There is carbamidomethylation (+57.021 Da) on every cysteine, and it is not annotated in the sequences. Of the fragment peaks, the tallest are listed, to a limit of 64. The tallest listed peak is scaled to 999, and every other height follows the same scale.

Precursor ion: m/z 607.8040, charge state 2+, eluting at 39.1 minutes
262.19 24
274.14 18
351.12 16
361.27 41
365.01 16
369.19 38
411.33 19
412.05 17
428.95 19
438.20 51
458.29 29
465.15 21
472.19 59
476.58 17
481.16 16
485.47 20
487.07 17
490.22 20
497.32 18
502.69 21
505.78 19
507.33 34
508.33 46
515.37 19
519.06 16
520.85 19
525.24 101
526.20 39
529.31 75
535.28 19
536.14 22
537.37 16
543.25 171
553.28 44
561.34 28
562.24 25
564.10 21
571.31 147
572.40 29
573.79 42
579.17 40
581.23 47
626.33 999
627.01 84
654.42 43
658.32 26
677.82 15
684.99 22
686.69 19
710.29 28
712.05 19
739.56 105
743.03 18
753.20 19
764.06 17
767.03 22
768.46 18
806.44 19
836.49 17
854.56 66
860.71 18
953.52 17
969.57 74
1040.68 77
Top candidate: SSADS(fo)LPGPISR
Confidence: very likely
Alternatives: none
Formula: C50H83N15O20
Calculated monoisotopic mass: 1213.5939 Da
Matched intensity: 51%
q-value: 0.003
Measured neutral mass: 1213.593 Da
Residues whose order the peaks leave open: S1-A3, P9-I10, S11-R12
Labelled peaks: y2 262.19; b4 361.27; b5-H2O 458.29; y4 472.19; y5 529.31; a6 561.34; b6-H2O 571.31; b6-H2O isotope 572.40; y6 626.33; y7 739.56; y8 854.56; y9 969.57

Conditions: Protease for the digest: trypsin. Acquired on LTQ Orbitrap Elite. Fragments were measured at unit resolution, so match them within 0.5 m/z.